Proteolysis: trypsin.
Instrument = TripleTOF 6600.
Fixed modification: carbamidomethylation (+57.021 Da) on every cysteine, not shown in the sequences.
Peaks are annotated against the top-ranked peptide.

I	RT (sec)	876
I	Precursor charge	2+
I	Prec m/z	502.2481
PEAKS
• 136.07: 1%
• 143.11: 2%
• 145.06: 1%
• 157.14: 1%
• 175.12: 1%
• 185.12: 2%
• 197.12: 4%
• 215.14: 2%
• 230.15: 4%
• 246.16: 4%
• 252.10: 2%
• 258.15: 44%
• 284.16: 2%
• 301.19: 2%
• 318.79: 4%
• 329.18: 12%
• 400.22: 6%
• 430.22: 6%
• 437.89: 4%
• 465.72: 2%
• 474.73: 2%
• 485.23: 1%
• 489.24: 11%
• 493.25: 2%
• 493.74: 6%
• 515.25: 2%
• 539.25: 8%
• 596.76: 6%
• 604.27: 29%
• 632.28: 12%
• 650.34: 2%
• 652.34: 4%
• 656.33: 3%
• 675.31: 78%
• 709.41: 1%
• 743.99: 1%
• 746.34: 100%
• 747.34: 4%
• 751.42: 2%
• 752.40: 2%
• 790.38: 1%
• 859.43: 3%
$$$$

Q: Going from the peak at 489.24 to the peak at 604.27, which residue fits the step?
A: Between the peaks lies a gap of 115.03, matching aspartate (D), for which the residue mass is 115.03.

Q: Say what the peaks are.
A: 175.12 -> y1; 246.16 -> y2; 489.24 -> y4; 604.27 -> y5; 675.31 -> y6; 746.34 -> y7; 859.43 -> y8; 430.22 -> y8^2; 145.06 -> b2; 258.15 -> b3; 329.18 -> b4; 400.22 -> b5; 515.25 -> b6; 230.15 -> a3; 301.19 -> a4; 493.74 -> prec-17^2

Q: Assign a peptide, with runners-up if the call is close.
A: SGLAADNEAR [fairly confident, 90%]

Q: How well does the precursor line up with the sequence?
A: Calculated m/z: 502.2438; error: +8.6 ppm.

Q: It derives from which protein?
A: Alanine--tRNA ligase (CEY00_Acc20442, A0A2R6Q9L5), residues 149 to 158.

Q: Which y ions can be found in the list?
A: y1, y2, y4, y5, y6, y7 and y8.